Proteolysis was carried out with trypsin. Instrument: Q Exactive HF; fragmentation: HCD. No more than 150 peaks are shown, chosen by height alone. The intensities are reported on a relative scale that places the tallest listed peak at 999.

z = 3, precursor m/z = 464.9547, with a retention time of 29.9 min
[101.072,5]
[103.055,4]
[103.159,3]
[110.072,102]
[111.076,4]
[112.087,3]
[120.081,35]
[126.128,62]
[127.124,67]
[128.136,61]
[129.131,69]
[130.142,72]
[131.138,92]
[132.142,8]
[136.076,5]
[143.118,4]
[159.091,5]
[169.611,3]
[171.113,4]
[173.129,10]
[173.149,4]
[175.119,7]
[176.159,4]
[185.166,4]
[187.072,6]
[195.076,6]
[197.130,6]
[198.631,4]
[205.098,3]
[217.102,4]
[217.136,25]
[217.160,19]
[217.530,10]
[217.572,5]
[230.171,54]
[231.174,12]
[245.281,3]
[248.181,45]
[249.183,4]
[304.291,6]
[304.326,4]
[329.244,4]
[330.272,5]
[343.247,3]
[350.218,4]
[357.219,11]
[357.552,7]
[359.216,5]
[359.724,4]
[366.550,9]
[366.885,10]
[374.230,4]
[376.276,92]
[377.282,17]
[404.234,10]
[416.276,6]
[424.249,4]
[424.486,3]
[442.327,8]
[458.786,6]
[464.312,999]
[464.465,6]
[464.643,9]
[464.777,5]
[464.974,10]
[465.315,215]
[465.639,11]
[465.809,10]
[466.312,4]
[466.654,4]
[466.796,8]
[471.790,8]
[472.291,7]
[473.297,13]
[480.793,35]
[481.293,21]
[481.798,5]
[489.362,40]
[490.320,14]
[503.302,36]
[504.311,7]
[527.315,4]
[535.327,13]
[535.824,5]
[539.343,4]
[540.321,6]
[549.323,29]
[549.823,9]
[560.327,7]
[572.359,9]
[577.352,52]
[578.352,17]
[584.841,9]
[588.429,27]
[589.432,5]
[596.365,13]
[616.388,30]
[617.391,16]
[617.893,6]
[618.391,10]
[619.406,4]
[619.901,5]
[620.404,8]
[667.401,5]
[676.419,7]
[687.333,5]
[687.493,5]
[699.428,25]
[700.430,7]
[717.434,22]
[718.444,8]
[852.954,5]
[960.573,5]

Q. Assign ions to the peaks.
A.
126.128  tag reporter
127.124  tag reporter
128.136  tag reporter
129.131  tag reporter
130.142  tag reporter
131.138  tag reporter
132.142  tag reporter isotope
230.171  intact tag
231.174  intact tag isotope
376.276  y1
377.282  y1 isotope
404.234  b2
473.297  y2-NH3
490.320  y2
503.302  b3
560.327  y3-NH3
577.352  y3
578.352  y3 isotope
616.388  b4
617.391  b4 isotope
618.391  b4 2nd isotope
676.419  y4
699.428  b5-H2O
700.430  b5-H2O isotope
717.434  b5
718.444  b5 isotope

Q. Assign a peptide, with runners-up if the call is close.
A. [+229.1629]-SSVLTVSNK[+229.1629] (prob. 99%)